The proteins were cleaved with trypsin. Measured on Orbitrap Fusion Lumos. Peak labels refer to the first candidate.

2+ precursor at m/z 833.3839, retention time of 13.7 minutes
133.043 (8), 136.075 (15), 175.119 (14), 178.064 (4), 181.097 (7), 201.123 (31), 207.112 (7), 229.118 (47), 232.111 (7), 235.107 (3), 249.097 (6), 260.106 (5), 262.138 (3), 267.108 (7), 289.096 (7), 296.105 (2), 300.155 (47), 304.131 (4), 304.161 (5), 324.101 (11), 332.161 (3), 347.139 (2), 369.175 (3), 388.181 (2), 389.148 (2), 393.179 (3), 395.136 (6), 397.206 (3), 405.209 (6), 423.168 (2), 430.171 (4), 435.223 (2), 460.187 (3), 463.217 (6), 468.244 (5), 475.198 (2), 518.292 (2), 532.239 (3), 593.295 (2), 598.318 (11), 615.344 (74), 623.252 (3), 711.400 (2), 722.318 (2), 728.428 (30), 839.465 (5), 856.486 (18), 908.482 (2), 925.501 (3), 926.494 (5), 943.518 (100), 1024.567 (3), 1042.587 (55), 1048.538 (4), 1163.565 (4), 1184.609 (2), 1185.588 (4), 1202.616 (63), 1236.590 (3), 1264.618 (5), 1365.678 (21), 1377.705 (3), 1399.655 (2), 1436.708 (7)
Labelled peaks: imm(C(cam)) = 133.043; imm(Y) = 136.075; b2-18 = 249.097; y2 = 262.138; b2 = 267.108; y3 = 393.179; b3 = 430.171; y5 = 593.295; y11 = 1236.590; y12 = 1399.655
Candidate peptides:
1. EHYC[+57.0215]LADLASLMDK (90%)
Modified residues: carbamidomethylation on C4 | Calculated monoisotopic mass: 1664.7538 Da | Share of listed intensity explained: 7% | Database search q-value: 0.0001 | Measured neutral mass: 1664.753 Da